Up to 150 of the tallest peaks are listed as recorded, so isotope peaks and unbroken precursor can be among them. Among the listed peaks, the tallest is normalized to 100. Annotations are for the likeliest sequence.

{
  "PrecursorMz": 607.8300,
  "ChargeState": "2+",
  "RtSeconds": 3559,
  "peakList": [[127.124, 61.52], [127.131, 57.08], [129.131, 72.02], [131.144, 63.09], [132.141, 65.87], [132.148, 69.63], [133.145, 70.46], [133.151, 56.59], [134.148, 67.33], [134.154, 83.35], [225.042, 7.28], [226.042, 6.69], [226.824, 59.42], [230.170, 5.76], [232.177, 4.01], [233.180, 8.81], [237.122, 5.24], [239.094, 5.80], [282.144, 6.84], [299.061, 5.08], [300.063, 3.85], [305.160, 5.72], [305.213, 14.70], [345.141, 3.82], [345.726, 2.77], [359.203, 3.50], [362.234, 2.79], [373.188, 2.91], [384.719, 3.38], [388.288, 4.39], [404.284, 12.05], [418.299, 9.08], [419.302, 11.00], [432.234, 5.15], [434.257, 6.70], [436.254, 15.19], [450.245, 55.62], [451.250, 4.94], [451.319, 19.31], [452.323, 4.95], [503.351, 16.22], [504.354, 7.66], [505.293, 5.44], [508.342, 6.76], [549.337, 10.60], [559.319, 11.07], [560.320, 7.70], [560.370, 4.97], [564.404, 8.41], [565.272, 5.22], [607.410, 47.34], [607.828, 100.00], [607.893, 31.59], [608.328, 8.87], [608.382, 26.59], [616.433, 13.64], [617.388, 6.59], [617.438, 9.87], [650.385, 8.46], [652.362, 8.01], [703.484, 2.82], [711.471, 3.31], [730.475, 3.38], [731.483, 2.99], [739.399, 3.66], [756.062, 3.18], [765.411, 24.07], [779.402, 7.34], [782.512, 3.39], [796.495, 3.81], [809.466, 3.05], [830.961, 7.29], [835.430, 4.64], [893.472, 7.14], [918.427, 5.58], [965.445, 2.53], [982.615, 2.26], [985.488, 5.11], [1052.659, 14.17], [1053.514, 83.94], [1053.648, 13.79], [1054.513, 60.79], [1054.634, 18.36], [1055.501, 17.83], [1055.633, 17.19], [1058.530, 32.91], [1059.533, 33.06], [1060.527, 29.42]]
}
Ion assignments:
607.83,precursor++
134.15,reporter
129.13,reporter
133.15,reporter
132.15,reporter
134.15,reporter
132.14,reporter
131.14,reporter
127.12,reporter
127.13,reporter
133.15,reporter
450.25,y3
765.41,b4
436.25,b1
305.21,tag ion
549.34,b2
608.33,precursor++ isotope
650.39,b3
779.40,y6
893.47,b5
305.16,y2-NH3
565.27,y4
432.23,y3-H2O
451.25,y3 isotope
Possible identities:
1. (tmtpro)-MITDQFR | very strong, 98%
Modified residues: a TMTpro tag on the N-terminus | Explained intensity: 54% | Protein match: Polyketide cyclase (Bd3674, Q6MH82) | Organism: Bdellovibrio bacteriovorus | Precursor neutral mass: 1213.645 Da

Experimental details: Species sampled: Bdellovibrio bacteriovorus HD100. The sample: strain: HD100 and K-12 MG1655; material: cell pellet; genotype: wild type; medium: Ca/HEPES buffer. The proteins underwent trypsin digestion. For these measurements the instrument was Orbitrap Fusion Lumos.